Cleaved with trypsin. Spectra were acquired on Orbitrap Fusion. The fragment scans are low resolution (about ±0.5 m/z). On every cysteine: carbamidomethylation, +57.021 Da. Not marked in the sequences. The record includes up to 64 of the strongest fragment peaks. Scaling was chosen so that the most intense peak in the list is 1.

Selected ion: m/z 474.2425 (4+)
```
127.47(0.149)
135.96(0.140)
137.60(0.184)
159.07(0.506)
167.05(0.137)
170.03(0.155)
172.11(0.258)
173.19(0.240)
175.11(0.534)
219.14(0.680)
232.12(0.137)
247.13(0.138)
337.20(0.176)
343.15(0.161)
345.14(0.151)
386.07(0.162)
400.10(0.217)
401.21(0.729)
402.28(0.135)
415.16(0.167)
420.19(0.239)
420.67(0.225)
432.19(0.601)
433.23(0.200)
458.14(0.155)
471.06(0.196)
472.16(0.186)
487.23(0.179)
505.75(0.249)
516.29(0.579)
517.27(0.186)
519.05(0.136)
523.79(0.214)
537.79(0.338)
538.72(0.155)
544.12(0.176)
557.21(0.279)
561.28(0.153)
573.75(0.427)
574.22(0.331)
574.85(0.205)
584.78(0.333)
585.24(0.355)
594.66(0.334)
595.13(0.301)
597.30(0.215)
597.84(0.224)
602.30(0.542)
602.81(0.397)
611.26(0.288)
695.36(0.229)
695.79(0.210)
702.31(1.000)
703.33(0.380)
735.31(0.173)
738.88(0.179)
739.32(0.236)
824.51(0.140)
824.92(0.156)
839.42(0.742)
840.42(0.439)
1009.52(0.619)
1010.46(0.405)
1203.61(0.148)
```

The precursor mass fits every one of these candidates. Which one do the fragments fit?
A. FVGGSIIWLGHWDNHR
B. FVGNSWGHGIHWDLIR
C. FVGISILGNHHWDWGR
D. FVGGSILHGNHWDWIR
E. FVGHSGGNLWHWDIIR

Choose B, FVGNSWGHGIHWDLIR. The b and y ions that match come to 10 for A, 17 for B, 8 for C, 7 for D and 10 for E.

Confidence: almost certain, 99%
Ion assignments:
imm. W: 159.07
y1+: 175.11
a2+: 219.14
b2+: 247.13
b4-H2O+: 400.10
y3+: 401.21
y3+ 13C: 402.28
y6++: 420.19
b5-H2O+: 487.23
y8++: 505.75
y4+: 516.29
y4+ 13C: 517.27
y9++: 573.75
y10++: 602.30
y11++: 695.36
y5+: 702.31
y5+ 13C: 703.33
y14++: 824.51
y6+: 839.42
y6+ 13C: 840.42
y8+: 1009.52
y8+ 13C: 1010.46
y10+: 1203.61